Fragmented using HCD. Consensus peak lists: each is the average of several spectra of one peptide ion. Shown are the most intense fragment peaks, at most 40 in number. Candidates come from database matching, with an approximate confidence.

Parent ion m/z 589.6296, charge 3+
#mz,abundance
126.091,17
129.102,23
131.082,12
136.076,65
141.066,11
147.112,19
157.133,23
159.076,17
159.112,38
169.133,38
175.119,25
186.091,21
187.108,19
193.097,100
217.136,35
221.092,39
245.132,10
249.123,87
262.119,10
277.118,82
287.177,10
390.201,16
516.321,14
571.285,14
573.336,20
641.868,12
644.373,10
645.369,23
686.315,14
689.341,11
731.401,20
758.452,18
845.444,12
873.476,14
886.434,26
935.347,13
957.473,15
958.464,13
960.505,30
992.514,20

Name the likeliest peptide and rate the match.
FELMGTQSDIENVRK
Certainty: 0.99
Other candidates: n/a

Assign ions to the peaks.
129.102  y(1)-H2O
147.112  y(1)
249.123  a(2)
277.118  b(2)
390.201  b(3)
516.321  y(4)
645.369  y(5)
689.341  y(12)++
758.452  y(6)
873.476  y(7)
960.505  y(8)

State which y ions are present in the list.
y1, y4, y5, y6, y7, y8 and y12.